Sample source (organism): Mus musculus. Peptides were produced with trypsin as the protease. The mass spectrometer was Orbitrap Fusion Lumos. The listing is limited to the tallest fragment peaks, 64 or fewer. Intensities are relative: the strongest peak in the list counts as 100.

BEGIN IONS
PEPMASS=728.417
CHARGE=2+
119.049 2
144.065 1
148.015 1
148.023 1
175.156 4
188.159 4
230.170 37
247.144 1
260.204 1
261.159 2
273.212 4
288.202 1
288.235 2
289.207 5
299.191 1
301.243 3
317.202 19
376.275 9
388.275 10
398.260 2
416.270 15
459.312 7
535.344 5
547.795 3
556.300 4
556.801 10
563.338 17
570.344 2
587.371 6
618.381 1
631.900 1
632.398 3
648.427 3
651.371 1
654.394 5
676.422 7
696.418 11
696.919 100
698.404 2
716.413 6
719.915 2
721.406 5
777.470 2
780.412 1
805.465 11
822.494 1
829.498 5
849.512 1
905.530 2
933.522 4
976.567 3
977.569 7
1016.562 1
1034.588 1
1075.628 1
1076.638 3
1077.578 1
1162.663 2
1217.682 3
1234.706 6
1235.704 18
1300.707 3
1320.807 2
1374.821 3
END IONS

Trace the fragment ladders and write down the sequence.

Precursor at m/z 728.417 and 2+, hence neutral mass 1454.819 Da.

y ions: C-terminus first, starting mass water plus a proton (19.018):
y1 376.275: +357.257 = K(+229.16)
y3 651.371: +275.096 = a gap that may be M(+15.99) + Q (this step gives no order)
y4 780.412: +129.041 = E
Going from the last y ion to the whole peptide (MH+): 675.41 = a gap, left open

Series: b; read from: N-terminus; start: a proton (1.007):
b1 317.202: +316.195 = S with the terminal +229.16
b2 416.270: +99.068 = V
b3 563.338: +147.068 = F
b4 676.422: +113.084 = L/I
b5 805.465: +129.043 = E
b6 933.522: +128.057 = Q
From the last b ion up to MH+ less water: 504.29 = a gap that may be K(+229.16) + M(+15.99) (this step gives no order)

Across the two ladders, b 933.522 to the complement of y 376.275: 147.04 = M(+15.99)

Record: peptide (tmt)-SVFLEQM(ox)K(tmt), matched; mass 1454.821 Da, calculated. The masses do not tell L from I, so that choice is not read from the ladders.

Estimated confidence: very high
Peak annotations: 230.170 whole tag | 289.207 a1 | 317.202 b1 | 376.275 y1 | 388.275 a2 | 398.260 b2-H2O | 416.270 b2 | 459.312 y2-CH4SO | 535.344 a3 | 563.338 b3 | 587.371 y3-CH4SO | 648.427 a4 | 651.371 y3 | 676.422 b4 | 696.418 precursor-CH4SO++ | 716.413 y4-CH4SO | 777.470 a5 | 780.412 y4 | 805.465 b5 | 829.498 y5-CH4SO | 905.530 a6 | 933.522 b6 | 976.567 y6-CH4SO | 1016.562 b7-CH4SO | 1075.628 y7-CH4SO